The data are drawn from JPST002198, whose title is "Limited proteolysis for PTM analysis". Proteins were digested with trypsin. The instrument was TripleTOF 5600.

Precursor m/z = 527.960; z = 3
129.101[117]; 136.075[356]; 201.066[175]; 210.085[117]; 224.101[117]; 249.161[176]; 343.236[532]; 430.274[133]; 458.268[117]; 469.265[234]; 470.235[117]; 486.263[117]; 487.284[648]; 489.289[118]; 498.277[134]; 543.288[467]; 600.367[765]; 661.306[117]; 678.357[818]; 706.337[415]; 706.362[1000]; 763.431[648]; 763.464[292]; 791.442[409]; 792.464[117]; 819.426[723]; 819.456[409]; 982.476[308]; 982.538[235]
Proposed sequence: RLESGYLYLGSPVK (almost certain, 99%)
Calculated mass: 1580.8562 Da | Share of listed intensity explained: 74% | Neutral mass: 1580.858 Da | Residues whose order the peaks leave open: R1-S4, P12-K14
Annotation: 343.236 y(3) +PVK; 430.274 y(4) +S; 487.284 y(5) +G; 600.367 y(6) +L; 763.431 y(7) +Y; 486.263 b(4); 543.288 b(5) +G; 706.362 b(6) +Y; 819.426 b(7) +L; 982.476 b(8) +Y; 129.101 y(1)-H2O; 469.265 y(5)-H2O; 458.268 a(4); 678.357 a(6); 791.442 a(7); 136.075 Y immonium